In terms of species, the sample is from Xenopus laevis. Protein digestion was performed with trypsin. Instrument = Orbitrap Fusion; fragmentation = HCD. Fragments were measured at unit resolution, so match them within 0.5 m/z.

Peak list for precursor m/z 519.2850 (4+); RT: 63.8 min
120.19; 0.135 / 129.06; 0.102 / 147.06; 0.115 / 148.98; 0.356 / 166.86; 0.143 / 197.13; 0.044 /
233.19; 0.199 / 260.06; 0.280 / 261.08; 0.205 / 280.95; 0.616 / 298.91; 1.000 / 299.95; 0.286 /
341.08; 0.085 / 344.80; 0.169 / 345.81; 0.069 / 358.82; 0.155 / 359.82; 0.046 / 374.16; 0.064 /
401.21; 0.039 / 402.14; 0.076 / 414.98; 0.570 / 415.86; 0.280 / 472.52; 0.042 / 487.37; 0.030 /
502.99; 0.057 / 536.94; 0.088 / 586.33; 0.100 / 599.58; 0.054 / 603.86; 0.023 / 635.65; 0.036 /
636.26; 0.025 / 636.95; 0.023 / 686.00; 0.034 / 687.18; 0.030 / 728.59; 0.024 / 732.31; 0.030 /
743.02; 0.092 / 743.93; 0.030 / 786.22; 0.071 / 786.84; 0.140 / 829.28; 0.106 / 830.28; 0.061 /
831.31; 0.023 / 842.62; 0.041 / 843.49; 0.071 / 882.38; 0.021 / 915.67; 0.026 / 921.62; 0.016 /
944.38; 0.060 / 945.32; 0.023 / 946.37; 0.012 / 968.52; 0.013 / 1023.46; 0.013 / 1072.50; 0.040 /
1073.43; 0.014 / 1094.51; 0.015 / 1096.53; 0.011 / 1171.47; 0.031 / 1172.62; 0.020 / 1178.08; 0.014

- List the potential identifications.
  LFEISDVVVKDPSKDVGAR
Assignment confidence: very high

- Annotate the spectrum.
  - 402.14: y4
- 732.31: y7
- 829.28: y8
- 414.98: y8++
- 944.38: y9
- 1072.50: y10
- 536.94: y10++
- 1171.47: y11
- 586.33: y11++
- 635.65: y12++
- 743.02: y14++
- 786.84: y15++
- 233.19: a2
- 120.19: Imm-F
- 830.28: y8 M+1
- 945.32: y9 M+1
- 1073.43: y10 M+1
- 1172.62: y11 M+1